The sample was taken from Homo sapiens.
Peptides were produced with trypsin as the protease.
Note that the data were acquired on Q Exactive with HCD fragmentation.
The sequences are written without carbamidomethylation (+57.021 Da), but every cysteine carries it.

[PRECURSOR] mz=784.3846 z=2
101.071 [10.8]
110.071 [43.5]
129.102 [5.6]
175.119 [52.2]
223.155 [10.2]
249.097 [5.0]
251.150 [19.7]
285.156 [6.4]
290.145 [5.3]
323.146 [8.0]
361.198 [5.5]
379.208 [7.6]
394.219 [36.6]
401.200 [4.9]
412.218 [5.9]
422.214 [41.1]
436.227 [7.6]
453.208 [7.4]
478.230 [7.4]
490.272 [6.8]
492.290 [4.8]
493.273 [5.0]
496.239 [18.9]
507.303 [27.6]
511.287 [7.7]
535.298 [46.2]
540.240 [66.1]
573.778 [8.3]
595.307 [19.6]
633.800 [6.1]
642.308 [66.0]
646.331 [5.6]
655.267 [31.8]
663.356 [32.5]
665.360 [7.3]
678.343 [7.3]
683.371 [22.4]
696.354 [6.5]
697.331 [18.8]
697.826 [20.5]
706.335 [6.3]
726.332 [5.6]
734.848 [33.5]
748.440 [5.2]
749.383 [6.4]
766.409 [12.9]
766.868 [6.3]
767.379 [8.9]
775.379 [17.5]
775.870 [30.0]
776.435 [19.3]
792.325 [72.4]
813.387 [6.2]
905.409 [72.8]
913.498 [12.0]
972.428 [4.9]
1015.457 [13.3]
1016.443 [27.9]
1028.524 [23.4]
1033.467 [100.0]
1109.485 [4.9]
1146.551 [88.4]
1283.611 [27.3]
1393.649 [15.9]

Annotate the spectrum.
101.071 is imm. Q; 110.071 is imm. H; 129.102 is a2; 175.119 is y1; 223.155 is int HL-CO; 251.150 is int HL; 285.156 is b3; 290.145 is y2; 323.146 is int GQH; 379.208 is int QHL; 394.219 is a4; 422.214 is b4; 436.227 is int GQHL; 453.208 is y3; 492.290 is int HLQL; 507.303 is a5; 535.298 is b5; 540.240 is y4; 573.778 is y9++; 633.800 is y10-NH3++; 642.308 is y10++; 646.331 is b6-NH3; 655.267 is y5; 663.356 is b6; 697.331 is b12++; 697.826 is y11-NH3++; 706.335 is y11++; 726.332 is y12-NH3++; 734.848 is y12++; 748.440 is a7; 775.379 is parent-H2O++; 775.870 is parent-NH3++; 776.435 is b7; 792.325 is y6; 905.409 is y7; 913.498 is b8; 1015.457 is y8-H2O; 1016.443 is y8-NH3; 1028.524 is b9; 1033.467 is y8; 1146.551 is y9; 1283.611 is y10; 1393.649 is b12

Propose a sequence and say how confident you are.
VGQHLQLHDSYDR, 0.99

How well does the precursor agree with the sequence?
Since the calculated m/z is 784.3842, the error works out to +0.5 ppm.